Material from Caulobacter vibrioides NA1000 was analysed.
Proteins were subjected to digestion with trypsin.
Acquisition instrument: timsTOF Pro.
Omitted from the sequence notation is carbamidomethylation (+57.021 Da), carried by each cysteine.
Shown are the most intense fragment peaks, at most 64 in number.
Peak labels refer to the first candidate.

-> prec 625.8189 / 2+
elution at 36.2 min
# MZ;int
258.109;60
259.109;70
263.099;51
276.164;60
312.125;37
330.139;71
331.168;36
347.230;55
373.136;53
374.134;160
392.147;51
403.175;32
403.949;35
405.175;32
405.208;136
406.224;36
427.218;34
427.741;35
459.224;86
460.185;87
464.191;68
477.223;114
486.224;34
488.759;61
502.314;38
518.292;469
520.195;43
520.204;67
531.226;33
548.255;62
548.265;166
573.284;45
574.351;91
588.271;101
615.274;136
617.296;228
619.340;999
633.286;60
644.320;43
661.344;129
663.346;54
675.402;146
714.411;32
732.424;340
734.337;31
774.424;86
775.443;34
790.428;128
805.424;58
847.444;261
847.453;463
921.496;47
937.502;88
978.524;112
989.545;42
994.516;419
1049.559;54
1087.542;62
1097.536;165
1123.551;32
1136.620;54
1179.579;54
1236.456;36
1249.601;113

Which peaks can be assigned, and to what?
y4 477.223
y5 548.265
y6 661.344
y8 921.496
y9 978.524
y10 1049.559
b4 330.139
b8 774.424
y3-17 403.175
y5-17 531.226
y6-17 644.320
b4-18 312.125
b5-17 460.185
parent-17^2 617.296

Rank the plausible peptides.
* NSAGFIIAGMNR (confidence 0.99)
Probably co-isolated: GAEFDITIETR (2+), giving b3 258.109, b4 405.175, y3 405.208, y4 518.292, b5 520.204, y5 619.340, b6 633.286, y6 732.424, b7 734.337, y7 847.453, y8 994.516